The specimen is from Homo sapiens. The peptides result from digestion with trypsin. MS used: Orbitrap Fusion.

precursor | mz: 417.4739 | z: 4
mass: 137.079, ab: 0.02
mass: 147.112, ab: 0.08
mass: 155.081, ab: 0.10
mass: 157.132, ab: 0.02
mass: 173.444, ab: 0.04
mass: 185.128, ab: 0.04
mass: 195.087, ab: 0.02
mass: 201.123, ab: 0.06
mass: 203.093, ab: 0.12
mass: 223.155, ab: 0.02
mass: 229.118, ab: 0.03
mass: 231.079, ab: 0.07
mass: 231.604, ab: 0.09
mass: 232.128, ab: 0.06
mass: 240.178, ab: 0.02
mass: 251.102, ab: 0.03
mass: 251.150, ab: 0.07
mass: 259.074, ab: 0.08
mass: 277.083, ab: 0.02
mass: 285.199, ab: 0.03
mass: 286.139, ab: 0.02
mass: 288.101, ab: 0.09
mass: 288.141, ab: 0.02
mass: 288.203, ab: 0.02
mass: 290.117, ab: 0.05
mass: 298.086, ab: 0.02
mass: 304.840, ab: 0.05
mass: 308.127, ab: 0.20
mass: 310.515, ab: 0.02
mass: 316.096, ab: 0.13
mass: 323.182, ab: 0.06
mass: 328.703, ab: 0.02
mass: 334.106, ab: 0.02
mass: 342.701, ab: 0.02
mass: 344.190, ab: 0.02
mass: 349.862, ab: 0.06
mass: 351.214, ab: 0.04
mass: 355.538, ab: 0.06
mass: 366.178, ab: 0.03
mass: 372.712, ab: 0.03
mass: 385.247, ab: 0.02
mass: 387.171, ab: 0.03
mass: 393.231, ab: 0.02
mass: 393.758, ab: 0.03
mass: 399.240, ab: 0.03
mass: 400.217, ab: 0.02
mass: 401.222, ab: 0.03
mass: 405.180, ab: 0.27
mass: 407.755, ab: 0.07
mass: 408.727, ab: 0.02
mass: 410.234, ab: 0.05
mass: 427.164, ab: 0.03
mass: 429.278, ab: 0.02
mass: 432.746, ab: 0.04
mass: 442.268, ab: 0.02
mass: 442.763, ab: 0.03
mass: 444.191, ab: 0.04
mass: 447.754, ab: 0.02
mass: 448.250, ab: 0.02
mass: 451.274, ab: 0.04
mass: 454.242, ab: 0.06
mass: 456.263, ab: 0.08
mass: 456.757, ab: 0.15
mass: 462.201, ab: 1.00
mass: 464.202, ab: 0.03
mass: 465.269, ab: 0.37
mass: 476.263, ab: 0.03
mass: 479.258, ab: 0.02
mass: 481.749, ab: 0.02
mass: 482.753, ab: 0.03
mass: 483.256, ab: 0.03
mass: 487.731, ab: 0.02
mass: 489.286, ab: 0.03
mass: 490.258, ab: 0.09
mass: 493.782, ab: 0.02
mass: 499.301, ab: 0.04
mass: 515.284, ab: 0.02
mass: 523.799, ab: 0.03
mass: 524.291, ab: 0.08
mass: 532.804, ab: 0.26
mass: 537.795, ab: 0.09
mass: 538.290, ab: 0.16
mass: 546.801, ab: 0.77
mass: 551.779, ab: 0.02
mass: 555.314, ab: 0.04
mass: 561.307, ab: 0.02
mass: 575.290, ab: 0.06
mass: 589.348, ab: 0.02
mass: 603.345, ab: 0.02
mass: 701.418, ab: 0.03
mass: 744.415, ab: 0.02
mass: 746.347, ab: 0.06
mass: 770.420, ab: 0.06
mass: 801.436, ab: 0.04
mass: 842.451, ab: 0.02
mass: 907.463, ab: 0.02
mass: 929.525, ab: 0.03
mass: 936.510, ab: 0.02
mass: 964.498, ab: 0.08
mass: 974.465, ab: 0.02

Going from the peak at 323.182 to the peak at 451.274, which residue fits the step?
Observed 128.092, residue mass 128.095, matched to lysine (K).

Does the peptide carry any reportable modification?
Yep: carboxymethylation on C13.

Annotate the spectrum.
- 147.11: y1
- 308.13: y2
- 405.18: y3
- 203.09: y3 2+
- 462.20: y4
- 231.60: y4 2+
- 575.29: y5
- 323.18: b3
- 451.27: b4
- 701.42: b6
- 351.21: b6 2+
- 407.76: b7 2+
- 929.53: b8
- 465.27: b8 2+
- 310.52: b8 3+
- 546.80: b9 2+
- 603.35: b10 2+
- 290.12: y2-H2O
- 387.17: y3-H2O
- 444.19: y4-H2O
- 342.70: b6-NH3 2+
- 399.24: b7-NH3 2+
- 456.26: b8-H2O 2+
- 456.76: b8-NH3 2+
- 537.80: b9-H2O 2+
- 538.29: b9-NH3 2+
- 155.08: internal GP
- 195.09: internal GH
- 201.12: internal LD-CO
- 223.16: internal LH-CO
- 229.12: internal LD
- 231.08: internal PC[Carboxymethyl]-CO
- 251.15: internal LH
- 259.07: internal PC[Carboxymethyl]
- 316.10: internal GPC[Carboxymethyl]
- 366.18: internal HLD
- 479.26: internal LHLD

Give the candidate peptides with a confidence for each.
KGHKLHLDYIGPC[Carboxymethyl]K (0.99)

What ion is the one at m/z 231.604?
That peak, m/z 231.604, is y4 2+: the last 4 residues (GPCK), charge 2+.